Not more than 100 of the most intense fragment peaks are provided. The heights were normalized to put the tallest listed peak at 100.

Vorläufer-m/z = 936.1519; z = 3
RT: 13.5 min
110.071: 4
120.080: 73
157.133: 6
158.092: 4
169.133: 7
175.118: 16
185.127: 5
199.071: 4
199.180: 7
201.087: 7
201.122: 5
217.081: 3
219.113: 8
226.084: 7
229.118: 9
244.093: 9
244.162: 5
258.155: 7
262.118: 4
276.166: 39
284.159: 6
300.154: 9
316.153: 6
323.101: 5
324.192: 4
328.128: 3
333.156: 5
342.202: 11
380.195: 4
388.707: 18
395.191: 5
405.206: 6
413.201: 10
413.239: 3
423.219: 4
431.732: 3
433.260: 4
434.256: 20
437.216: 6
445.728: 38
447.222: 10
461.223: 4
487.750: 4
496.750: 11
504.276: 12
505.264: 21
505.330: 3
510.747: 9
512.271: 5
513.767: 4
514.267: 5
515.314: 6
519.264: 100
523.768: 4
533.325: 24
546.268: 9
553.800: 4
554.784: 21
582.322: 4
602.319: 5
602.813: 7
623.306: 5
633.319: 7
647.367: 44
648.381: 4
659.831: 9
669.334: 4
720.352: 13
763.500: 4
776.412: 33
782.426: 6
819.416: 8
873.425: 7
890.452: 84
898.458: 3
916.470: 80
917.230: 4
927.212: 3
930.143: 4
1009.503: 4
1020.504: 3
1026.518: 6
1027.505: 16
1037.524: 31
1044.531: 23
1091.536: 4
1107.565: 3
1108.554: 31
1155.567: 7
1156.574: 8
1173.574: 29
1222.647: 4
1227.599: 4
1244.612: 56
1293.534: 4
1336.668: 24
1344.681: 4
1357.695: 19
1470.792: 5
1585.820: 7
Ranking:
1) (tmtpro)-EVNENFAIDLIAEQPVSEVETR | 99%
Modified residues: a TMTpro tag on the N-terminus; Calculated monoisotopic mass: 2805.4357 Da; Precursor mass error: -0.7 ppm; Share of listed intensity explained: 69%; Bonds covered: 20 of 21; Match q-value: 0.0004; Protein's organism: Homo sapiens; Precursor neutral mass: 2805.434 Da; Order taken from the database: I8-D9
Peak identities: b_5+ 890.452, y_8+ 916.470, immonium F 120.080, y_11+ 1244.612, b_3+ 647.367, y_2+ 276.166, b_4+ 776.412, b_7+ 1108.554, b_6+ 1037.524, y_10+ 1173.574, b_2+ 533.325, b_9+ 1336.668, y_9+ 1044.531, b_1+ 434.256, y_12+ 1357.695, y_9-NH3+ 1027.505, y_1+ 175.118, y_6+ 720.352, y_4+ 504.276, internal-IDL 342.202, internal-FAID 447.222, internal-PVSE 413.201, internal-ID 229.118, internal-AID 300.154, internal-NE 244.093, internal-FA 219.113, y_10-H2O+ isotope 1156.574, y_7+ 819.416, internal-AE 201.087, y_5+ 633.319, internal-NE-H2O 226.084, y_10-H2O+ 1155.567, b_5-NH3+ 873.425, y_2-H2O+ 258.155, internal-VSE 316.153, b_2-H2O+ 515.314, y_3+ 405.206, internal-PVS 284.159, y_9-H2O+ 1026.518, internal-AI-CO 157.133, y_9-H2O++ isotope 514.267, internal-PVSEV 512.271, internal-AI 185.127, internal-NFA 333.156, internal-ID-CO 201.122, b_7-NH3+ 1091.536, y_1-NH3+ 158.092, y_9-H2O++ 513.767, internal-NF 262.118, internal-SE-H2O 199.071, parent-H2O+++ 930.143, internal-AIDL 413.239, a_2+ 505.330, y_8-H2O+ 898.458, internal-SE 217.081, b_6-NH3+ 1020.504

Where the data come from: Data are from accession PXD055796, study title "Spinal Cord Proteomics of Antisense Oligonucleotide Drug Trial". organism=Homo sapiens. Recorded for this sample: run type: fraction series; material: spinal cord tissue; extract: high-pH reversed-phase peptide fraction; fraction: 49. The proteins underwent trypsin digestion. Spectra from Orbitrap Astral, fragmentation method HCD.